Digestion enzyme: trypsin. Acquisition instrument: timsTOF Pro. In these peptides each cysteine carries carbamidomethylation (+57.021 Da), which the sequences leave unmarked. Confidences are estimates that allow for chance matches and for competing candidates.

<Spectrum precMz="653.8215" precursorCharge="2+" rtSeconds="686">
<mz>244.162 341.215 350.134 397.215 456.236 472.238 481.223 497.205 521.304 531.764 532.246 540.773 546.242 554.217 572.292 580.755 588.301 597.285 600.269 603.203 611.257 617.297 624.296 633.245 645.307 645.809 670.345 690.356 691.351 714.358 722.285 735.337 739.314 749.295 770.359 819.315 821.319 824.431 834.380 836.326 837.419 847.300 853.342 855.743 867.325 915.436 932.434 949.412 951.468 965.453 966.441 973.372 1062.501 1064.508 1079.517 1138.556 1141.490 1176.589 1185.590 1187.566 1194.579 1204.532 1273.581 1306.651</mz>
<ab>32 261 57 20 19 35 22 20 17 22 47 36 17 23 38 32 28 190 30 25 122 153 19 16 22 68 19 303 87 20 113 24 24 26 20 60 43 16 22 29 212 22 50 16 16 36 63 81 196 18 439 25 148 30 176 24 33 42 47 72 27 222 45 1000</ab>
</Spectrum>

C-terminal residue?
The residue is lysine (K).

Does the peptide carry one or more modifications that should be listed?
No reportable modification.

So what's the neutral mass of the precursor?
With 1.00728 as the proton mass, (m/z − 1.00728) × 2 = 1305.628 Da.

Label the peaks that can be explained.
* 244.162 = y2+
* 341.215 = y3+
* 456.236 = y4+
* 531.764 = y9-NH3++
* 532.246 = b9++
* 597.285 = y10++
* 600.269 = b5-NH3+
* 617.297 = b5+
* 645.307 = prec-NH3++
* 690.356 = y6+
* 714.358 = b6+
* 834.380 = b7-NH3+
* 837.419 = y7+
* 949.412 = b8-NH3+
* 951.468 = y8+
* 966.441 = b8+
* 1062.501 = y9-NH3+
* 1079.517 = y9+
* 1306.651 = prec+

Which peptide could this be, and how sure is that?
  INQNFPHDPPK	0.99

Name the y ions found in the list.
y2, y3, y4, y6, y7, y8, y9 and y10.

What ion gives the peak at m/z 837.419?
At m/z 837.419: y7+, corresponding to the last 7 residues (FPHDPPK), charge 1+.